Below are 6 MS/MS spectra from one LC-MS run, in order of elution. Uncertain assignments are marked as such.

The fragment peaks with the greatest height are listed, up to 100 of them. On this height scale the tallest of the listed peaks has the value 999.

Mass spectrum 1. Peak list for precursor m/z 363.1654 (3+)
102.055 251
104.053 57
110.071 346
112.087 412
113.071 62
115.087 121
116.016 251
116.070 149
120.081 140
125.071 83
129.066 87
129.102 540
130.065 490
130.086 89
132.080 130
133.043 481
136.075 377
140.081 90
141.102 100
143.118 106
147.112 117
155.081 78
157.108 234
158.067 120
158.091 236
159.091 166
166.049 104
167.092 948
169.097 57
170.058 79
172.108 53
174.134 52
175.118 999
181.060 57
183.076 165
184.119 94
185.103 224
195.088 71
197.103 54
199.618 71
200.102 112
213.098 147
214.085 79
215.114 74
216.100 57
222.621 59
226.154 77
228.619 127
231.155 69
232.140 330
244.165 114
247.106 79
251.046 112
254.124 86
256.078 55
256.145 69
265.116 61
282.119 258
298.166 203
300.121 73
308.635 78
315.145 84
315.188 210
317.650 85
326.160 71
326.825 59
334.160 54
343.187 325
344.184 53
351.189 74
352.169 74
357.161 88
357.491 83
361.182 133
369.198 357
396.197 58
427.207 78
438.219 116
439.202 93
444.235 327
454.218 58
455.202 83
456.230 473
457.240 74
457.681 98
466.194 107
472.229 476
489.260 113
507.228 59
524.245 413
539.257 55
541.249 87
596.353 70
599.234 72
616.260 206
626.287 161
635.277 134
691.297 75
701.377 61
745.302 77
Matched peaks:
y(1) +R	175.12
y(2) +H(cam)	369.20
y(2)(2+)	185.10
y(3) +S	456.23
y(3)(2+)	228.62
y(4) +C(cam)	616.26
y(4)(2+)	308.64
y(5) +E	745.30
y(6)(2+) +W	466.19
b(2) +RW	343.19
b(3) +E	472.23
y(1)-H2O	157.11
y(1)-NH3	158.09
y(2)-H2O	351.19
y(2)-NH3	352.17
y(3)-H2O	438.22
y(3)-NH3	439.20
y(4)-NH3	599.23
y(4)-NH3(2+)	300.12
y(6)-NH3(2+)	457.68
b(2)-NH3	326.16
b(3)-H2O	454.22
b(3)-NH3	455.20
a(3)	444.24
p-H2O(3+)	357.16
p-NH3(3+)	357.49
imm(E)	102.06
imm(H)	110.07
imm(R-NH3)	112.09
imm(C(cam))	133.04
imm(W)	159.09
Call: RWEC(cam)SH(cam)R 0.75 or anything else 0.25

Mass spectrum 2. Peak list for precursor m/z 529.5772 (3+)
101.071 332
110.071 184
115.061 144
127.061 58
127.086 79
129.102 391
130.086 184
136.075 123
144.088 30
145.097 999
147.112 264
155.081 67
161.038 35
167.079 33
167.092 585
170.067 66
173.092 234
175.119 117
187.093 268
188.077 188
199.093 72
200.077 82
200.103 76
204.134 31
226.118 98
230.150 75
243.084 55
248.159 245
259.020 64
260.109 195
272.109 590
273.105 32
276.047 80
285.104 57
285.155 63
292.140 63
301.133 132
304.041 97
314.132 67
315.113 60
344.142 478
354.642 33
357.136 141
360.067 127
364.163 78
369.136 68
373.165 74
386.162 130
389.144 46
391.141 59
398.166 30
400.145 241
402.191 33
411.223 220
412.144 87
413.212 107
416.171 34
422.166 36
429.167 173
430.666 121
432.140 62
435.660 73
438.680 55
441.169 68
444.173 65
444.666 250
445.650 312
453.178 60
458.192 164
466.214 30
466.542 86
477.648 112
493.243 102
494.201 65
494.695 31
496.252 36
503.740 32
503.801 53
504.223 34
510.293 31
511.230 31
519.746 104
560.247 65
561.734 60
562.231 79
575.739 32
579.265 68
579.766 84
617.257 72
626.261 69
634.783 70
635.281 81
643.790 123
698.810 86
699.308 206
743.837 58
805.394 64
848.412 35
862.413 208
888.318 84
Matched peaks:
y(1) +K	147.11
y(2) +T	248.16
y(3) +Y	411.22
y(4) +V	510.29
y(7) +GSH(cam)	848.41
y(8)(2+) +H	493.24
y(10)(2+) +GD	579.27
y(11)(2+) +E	643.79
b(2) +TA	173.09
y(1)-H2O	129.10
y(1)-NH3	130.09
y(2)-H2O	230.15
y(11)-H2O(2+)	634.78
y(11)-NH3(2+)	635.28
y(12)-H2O(2+)	698.81
y(12)-NH3(2+)	699.31
b(2)-H2O	155.08
a(2)	145.10
int(AQEG)	386.16
imm(Q)	101.07
imm(H)	110.07
imm(Y)	136.08
y(10)(2+) 13C	579.77
Call: TAQEGDHGSH(cam)VYTK 0.55 or TAQEGDH(cam)GSHVYTK 0.15 or anything else 0.30
Localization is not certain.

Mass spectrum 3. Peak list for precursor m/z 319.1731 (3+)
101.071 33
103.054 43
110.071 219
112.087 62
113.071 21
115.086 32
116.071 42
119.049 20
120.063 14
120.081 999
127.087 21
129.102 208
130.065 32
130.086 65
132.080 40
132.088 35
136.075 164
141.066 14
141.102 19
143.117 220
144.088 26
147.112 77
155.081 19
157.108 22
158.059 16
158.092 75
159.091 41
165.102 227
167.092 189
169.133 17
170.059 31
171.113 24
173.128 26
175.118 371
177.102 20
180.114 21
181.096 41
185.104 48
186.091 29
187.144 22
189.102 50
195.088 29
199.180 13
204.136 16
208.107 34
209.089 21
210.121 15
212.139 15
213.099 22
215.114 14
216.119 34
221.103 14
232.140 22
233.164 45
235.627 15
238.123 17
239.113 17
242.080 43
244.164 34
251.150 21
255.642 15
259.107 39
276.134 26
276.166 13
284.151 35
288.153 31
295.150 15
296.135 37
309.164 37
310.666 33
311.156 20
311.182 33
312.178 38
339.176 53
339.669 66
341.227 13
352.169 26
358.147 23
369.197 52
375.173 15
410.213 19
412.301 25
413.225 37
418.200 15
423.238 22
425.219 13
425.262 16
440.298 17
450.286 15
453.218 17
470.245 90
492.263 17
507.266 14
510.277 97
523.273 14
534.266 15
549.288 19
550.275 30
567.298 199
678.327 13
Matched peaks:
y(1) +R	175.12
y(2) +H(cam)	369.20
y(2)(2+)	185.10
y(3) +T	470.25
y(3)(2+)	235.63
y(4) +P	567.30
y(4)(2+)	284.15
y(1)-H2O	157.11
y(1)-NH3	158.09
y(2)-NH3	352.17
y(3)-NH3	453.22
y(4)-H2O	549.29
y(4)-NH3	550.28
y(5)-NH3	678.33
y(5)-H2O(2+)	339.18
y(5)-NH3(2+)	339.67
a(2)	233.16
int(FQ)	276.13
int(TH(cam))	296.14
imm(Q)	101.07
imm(H)	110.07
imm(R-NH3)	112.09
imm(F)	120.08
Call: LFQPTH(cam)R 0.45 or anything else 0.55

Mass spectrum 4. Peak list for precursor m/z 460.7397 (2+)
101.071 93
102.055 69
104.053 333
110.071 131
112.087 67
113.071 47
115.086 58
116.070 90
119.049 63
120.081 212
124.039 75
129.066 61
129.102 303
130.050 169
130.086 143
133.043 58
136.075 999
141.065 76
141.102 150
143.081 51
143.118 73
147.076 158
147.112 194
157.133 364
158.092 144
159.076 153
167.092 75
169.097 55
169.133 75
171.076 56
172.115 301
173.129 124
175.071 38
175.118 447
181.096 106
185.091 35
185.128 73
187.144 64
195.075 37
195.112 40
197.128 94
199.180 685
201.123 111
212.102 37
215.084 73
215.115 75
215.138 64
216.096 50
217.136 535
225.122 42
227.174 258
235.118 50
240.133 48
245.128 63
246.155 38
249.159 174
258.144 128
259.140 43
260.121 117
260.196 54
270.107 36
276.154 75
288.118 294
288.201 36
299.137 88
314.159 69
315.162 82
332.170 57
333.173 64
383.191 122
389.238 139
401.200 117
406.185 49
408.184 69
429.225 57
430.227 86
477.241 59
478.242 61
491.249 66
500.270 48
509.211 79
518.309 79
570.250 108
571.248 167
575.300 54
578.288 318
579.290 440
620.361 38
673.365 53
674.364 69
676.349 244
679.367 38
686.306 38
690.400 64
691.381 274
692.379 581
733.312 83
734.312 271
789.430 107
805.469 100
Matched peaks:
y(1) +K	147.11
y(2) +E	276.15
y(3) +L	389.24
y(4) +E(cam)	575.30
y(5) +T	676.35
y(6) +L	789.43
b(2) +ML	245.13
y(1)-H2O	129.10
y(1)-NH3	130.09
y(2)-H2O	258.14
a(2)	217.14
imm(E)	102.06
imm(M)	104.05
Call: MLTE(cam)LEK 0.40 or anything else 0.60

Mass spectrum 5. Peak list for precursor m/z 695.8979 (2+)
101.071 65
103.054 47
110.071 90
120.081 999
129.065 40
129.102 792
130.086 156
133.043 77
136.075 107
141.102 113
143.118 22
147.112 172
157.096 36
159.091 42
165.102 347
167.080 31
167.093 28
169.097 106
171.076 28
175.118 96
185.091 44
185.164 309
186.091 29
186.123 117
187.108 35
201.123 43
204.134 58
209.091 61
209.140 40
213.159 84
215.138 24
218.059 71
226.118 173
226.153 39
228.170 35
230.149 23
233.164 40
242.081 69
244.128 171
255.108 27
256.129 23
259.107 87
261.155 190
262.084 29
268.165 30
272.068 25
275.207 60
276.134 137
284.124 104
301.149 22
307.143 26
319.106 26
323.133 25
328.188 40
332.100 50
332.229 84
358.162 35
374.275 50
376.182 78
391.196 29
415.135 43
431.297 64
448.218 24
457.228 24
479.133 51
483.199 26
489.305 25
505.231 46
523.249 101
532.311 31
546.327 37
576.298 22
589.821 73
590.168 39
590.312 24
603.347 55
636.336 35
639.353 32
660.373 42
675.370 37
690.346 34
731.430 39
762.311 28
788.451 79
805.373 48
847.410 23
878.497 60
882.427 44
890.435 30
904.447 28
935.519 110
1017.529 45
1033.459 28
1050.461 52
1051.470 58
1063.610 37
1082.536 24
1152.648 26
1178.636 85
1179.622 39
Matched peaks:
y(1) +K	147.11
y(2) +K	275.21
y(3) +V	374.28
y(4) +D	489.31
y(5) +E(cam)	675.37
y(6) +L	788.45
y(7) +F	935.52
y(8) +K	1063.61
y(8)(2+)	532.31
y(9) +D	1178.64
y(9)(2+)	589.82
y(10)(2+) +V	639.35
b(2) +LV	213.16
b(3) +D	328.19
b(5) +KF	603.35
b(8) +LE(cam)D	1017.53
y(1)-H2O	129.10
y(1)-NH3	130.09
a(2)	185.16
int(DKF)	391.20
imm(F)	120.08
Call: LVDKFLE(cam)DVKK 0.45 or LVDKFLED(cam)VKK 0.25 or anything else 0.30
Localization is not certain.

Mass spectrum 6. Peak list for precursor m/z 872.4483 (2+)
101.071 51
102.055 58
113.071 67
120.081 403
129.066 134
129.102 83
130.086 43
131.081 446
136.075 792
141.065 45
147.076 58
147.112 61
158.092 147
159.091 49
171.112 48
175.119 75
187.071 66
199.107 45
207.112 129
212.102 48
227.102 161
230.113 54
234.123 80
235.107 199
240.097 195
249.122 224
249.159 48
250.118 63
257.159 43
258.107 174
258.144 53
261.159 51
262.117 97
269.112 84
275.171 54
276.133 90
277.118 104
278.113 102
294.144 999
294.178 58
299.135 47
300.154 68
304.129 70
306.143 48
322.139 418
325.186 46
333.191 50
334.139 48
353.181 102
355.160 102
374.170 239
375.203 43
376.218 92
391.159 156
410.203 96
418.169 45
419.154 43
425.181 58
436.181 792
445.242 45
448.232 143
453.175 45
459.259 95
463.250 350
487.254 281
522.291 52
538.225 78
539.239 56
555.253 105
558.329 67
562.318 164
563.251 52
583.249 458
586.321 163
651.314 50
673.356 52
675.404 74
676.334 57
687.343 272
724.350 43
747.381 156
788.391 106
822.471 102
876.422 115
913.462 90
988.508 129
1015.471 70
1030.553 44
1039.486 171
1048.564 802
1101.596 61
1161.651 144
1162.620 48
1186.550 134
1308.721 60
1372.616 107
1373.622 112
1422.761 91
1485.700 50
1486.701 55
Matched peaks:
y(1) +K	147.11
y(2) +Q	275.17
y(3) +T	376.22
y(4) +S	463.25
y(5) +V	562.32
y(6) +L	675.40
y(7) +F	822.47
y(9) +PE	1048.56
y(10) +L	1161.65
y(11) +F	1308.72
y(12) +N	1422.76
b(2) +(cam)-TY	322.14
b(3) +N	436.18
b(4) +F	583.25
y(1)-H2O	129.10
y(1)-NH3	130.09
y(2)-H2O	257.16
y(2)-NH3	258.14
y(4)-H2O	445.24
y(9)-H2O	1030.55
b(2)-H2O	304.13
b(3)-H2O	418.17
b(3)-NH3	419.15
a(1)	131.08
a(2)	294.14
a(4)	555.25
int(PE-CO)	199.11
int(TQ-H2O)	212.10
int(PE)	227.10
int(TQ)	230.11
int(NF-CO)	234.12
int(EF-CO)	249.12
int(YN-CO)	250.12
int(FL)	261.16
int(NF)	262.12
int(EF)	277.12
int(YN)	278.11
int(PEF)	374.17
int(NFL)	375.20
int(YNF)	425.18
int(FLPE)	487.25
int(PEFLV)	586.32
int(PEFLVS)	673.36
imm(Q)	101.07
imm(E)	102.06
imm(F)	120.08
imm(Y)	136.08
Call: (cam)-TYNFLPEFLVSTQK 0.70 or anything else 0.30

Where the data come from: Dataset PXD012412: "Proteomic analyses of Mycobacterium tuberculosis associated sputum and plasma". Species listed for the study: Mycobacterium tuberculosis and Homo sapiens. Sample details: extract: FASP tryptic digest. Proteolysis: trypsin. Fragmentation was carried out by HCD, with Q Exactive as the instrument.